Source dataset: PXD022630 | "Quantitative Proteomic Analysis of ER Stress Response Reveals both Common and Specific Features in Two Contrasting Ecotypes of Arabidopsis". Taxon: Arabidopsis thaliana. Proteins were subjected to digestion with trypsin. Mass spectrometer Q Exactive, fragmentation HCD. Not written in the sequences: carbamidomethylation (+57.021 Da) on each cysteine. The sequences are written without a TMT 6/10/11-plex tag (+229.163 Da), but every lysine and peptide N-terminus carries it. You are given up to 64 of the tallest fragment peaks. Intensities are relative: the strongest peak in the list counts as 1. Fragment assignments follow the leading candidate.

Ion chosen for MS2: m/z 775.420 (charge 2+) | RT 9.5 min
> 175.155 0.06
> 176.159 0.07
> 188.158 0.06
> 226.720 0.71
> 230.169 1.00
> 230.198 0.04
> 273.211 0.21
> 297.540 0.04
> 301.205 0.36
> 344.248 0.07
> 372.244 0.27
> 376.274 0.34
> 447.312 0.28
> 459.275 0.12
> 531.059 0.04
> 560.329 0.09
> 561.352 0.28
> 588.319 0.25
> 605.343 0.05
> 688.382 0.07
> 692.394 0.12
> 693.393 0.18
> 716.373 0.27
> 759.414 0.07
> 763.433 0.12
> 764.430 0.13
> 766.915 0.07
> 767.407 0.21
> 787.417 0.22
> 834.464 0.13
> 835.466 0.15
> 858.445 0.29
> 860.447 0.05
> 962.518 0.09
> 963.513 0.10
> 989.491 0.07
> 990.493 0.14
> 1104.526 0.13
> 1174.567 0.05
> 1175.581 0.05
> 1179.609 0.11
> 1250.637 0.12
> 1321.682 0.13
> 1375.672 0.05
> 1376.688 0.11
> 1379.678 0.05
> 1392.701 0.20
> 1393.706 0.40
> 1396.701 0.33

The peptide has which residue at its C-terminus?
Lysine (K)

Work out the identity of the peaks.
376.27 y1 +K; 447.31 y2 +A; 561.35 y3 +N; 692.39 y4 +M; 763.43 y5 +A; 834.46 y6 +A; 962.52 y7 +Q; 301.21 b1 +A; 372.24 b2 +A; 459.28 b3 +S; 588.32 b4 +E; 716.37 b5 +Q; 787.42 b6 +A; 858.45 b7 +A; 989.49 b8 +M; 1174.57 b10 +NA; 273.21 a1; 344.25 a2; 560.33 a4; 688.38 a5; 759.41 a6; 766.92 parent-NH3++; 230.17 whole tag; 963.51 y7 isotope; 1175.58 b10 isotope

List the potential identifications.
AASEQAAMNAK
Probability: 99%
Alternative assignments: none found

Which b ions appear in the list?
b1, b2, b3, b4, b5, b6, b7, b8 and b10.

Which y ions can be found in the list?
y1, y2, y3, y4, y5, y6 and y7.

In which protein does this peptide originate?
Acyl-CoA-binding domain-containing protein 4 (ACBP4, Q9MA55), residues 635 to 645; it is shared, with other genes numbering 2.

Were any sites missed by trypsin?
Zero missed sites.